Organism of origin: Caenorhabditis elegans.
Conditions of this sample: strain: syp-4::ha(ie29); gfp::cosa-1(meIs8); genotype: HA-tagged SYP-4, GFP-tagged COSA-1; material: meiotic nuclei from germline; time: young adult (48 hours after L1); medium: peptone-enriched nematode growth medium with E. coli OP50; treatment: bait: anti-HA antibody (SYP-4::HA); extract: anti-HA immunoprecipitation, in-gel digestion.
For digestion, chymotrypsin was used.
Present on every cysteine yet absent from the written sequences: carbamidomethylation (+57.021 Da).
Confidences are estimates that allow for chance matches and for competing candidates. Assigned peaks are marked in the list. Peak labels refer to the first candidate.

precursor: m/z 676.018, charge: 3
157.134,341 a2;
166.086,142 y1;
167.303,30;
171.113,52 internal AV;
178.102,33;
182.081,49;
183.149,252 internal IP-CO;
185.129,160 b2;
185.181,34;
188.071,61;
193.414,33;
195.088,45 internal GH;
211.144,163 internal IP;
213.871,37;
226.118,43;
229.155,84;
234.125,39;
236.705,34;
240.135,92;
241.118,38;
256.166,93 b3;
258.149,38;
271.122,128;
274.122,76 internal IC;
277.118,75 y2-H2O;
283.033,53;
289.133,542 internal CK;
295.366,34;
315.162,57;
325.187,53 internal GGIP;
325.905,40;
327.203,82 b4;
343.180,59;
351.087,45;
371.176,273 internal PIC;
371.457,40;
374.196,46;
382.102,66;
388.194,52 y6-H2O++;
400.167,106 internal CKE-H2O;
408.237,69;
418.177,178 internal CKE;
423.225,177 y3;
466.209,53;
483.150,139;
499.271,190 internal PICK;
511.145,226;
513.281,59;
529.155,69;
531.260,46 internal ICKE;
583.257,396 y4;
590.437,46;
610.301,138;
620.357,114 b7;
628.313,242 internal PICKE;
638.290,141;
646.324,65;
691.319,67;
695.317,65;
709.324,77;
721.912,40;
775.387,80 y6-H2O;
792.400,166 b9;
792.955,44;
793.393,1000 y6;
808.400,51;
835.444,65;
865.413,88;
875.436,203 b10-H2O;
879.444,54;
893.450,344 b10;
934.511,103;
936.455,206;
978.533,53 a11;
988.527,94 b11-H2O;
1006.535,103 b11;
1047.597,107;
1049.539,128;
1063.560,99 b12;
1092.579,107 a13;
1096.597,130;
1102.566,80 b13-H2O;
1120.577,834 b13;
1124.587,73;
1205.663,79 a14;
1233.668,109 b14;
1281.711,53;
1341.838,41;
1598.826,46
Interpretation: AIAAVGHGDTIGGIPICKEF
Confidence: 99%
Modifications: only the fixed ones
Monoisotopic mass: 2025.0353 Da
Intensity explained: 66%
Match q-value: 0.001
Taxon: Caenorhabditis elegans
Measured neutral mass: 2025.032 Da
Residues whose order the peaks leave open: A1-I2, V5-H7, G8-D9, P15-I16, K18-E19